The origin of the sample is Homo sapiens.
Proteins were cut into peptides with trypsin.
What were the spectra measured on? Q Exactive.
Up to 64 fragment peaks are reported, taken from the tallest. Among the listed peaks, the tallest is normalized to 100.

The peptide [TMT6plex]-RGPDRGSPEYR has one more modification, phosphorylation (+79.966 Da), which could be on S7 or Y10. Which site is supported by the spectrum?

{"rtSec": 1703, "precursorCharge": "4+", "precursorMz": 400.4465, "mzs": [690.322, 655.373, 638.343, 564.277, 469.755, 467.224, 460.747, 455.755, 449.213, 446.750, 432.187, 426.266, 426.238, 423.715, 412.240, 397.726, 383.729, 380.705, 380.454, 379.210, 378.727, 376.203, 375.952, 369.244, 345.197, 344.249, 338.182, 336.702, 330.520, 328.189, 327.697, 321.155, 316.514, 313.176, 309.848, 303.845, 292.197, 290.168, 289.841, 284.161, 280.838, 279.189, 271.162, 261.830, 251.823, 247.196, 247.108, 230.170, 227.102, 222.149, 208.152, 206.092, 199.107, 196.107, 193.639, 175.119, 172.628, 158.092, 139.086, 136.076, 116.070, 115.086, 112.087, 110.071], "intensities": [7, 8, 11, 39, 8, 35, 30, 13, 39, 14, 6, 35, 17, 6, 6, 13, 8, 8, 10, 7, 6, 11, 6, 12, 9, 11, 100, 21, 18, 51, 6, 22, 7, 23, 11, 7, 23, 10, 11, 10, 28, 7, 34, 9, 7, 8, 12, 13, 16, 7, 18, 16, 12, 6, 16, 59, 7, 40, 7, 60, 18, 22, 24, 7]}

The answer is S7, corresponding to [TMT6plex]-RGPDRGS[Phospho]PEYR. A fit to y2 at 338.182, y3 at 467.224 and y4 at 564.277 is obtained with S7 and not with Y10.

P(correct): 99%
Peak annotations:
| m/z | ion |
|---|---|
| 175.119 | y1 |
| 338.182 | y2 |
| 467.224 | y3 |
| 564.277 | y4 |
| 193.639 | b1^2+ |
| 222.149 | b2^2+ |
| 655.373 | b4 |
| 328.189 | b4^2+ |
| 271.162 | b5^3+ |
| 290.168 | b6^3+ |
| 158.092 | y1-NH3 |
| 321.155 | y2-NH3 |
| 449.213 | y3-H2O |
| 690.322 | y6-H3PO4 |
| 423.715 | y7-H3PO4^2+ |
| 426.266 | b2-NH3 |
| 638.343 | b4-NH3 |
| 397.726 | b5-NH3^2+ |
| 426.238 | b6-NH3^2+ |
| 375.952 | p-H3PO4^4+ |
| 199.107 | internal PE-CO |
| 227.102 | internal PE |
| 112.087 | immonium R-NH3 |
| 136.076 | immonium Y |
| 230.170 | tag ion |
| 376.203 | p-H3PO4^4+ iso1 |